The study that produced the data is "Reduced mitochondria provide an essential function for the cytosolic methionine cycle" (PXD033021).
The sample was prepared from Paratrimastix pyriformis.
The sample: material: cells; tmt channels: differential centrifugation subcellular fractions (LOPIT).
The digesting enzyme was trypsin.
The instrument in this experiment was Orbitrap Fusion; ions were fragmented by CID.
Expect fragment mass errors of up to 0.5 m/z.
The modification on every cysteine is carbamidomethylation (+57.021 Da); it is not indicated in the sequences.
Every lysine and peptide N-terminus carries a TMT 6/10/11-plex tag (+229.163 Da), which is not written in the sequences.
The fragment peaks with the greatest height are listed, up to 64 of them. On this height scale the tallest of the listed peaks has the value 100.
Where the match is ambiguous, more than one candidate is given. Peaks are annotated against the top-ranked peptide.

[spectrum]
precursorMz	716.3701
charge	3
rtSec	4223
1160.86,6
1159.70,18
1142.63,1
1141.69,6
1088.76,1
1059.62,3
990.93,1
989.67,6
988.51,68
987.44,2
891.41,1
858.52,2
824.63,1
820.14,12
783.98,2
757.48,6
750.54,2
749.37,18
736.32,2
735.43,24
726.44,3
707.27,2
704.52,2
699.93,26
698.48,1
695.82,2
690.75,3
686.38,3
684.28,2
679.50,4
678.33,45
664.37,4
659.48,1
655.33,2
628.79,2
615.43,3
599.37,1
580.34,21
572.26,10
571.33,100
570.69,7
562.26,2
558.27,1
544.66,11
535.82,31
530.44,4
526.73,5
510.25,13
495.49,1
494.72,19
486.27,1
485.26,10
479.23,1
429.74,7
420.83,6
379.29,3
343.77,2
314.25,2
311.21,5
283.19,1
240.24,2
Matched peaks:
mz,ion
510.25,y4
678.33,y6 +PA
749.37,y7 +A
988.51,y10 +PAA
494.72,y10++
1059.62,y11 +A
530.44,y11++
615.43,b5
686.38,b6 +A
757.48,b7 +A
858.52,b8 +T
544.66,b10++ +ET
1159.70,b11 +A
580.34,b11++
628.79,b12++ +P
664.37,b13++ +A
699.93,b14++ +A
735.43,b15++ +A
535.82,b10-H2O++
1141.69,b11-H2O
571.33,b11-H2O++
655.33,b13-H2O++
726.44,b15-H2O++
679.50,y6 13C
750.54,y7 13C
989.67,y10 13C
1142.63,b11-H2O 13C
1160.86,b11 13C
Sequence: TAAAAAATETAPAAAPAPEQH 99%
Precursor mass error: +1.3 ppm
From protein: serine--tRNA ligase (PAPYR_8621, A0ABQ8UAB9)
Taxon: Paratrimastix pyriformis
Precursor neutral mass: 2146.088 Da
Order not shown by the fragments: T1-A5, E9-T10, P16-A17, P18-H21